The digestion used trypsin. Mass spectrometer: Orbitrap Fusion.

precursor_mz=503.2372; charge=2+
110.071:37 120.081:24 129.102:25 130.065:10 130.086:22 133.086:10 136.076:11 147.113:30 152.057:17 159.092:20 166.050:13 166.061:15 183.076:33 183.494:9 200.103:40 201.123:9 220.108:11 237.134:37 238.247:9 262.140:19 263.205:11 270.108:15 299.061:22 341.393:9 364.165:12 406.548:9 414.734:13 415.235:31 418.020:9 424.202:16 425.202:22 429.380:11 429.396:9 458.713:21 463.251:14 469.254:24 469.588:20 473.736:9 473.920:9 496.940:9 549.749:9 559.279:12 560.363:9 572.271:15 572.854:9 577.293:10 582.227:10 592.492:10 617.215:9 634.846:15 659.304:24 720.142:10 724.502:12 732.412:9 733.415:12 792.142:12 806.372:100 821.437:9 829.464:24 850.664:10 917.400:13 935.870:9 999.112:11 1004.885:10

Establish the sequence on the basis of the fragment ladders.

The precursor has m/z 503.2372 and charge 2+, which gives a neutral mass of 1004.460 Da.

y fragments, read from the C-terminus, starting with one water and one proton (19.018):
y1 147.113: +128.095 = K
y2 262.140: +115.027 = D
y3 425.202: +163.062 = Y
y4 572.271: +147.069 = F
y5 659.304: +87.033 = S
y6 806.372: +147.068 = F
From the final y ion to the full peptide (MH+): 199.10 = maybe A + Q; order not shown

Together the steps give [199.10 Da]FSFYDK, with each open stretch written as its mass.

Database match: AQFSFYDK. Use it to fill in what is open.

The gap of 199.10 is AQ, calculated 199.096.
The whole peptide comes to 1004.460 Da, against 1004.460 measured.

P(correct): 0.99
Fragment annotation:
imm(F)	120.081
y1-H2O	129.102
y1-NH3	130.086
imm(Y)	136.076
y1	147.113
b2-NH3	183.076
b2	200.103
y2	262.140
y3	425.202
y7-H2O++	458.713
y4	572.271
y5	659.304
y6	806.372
y7-NH3	917.400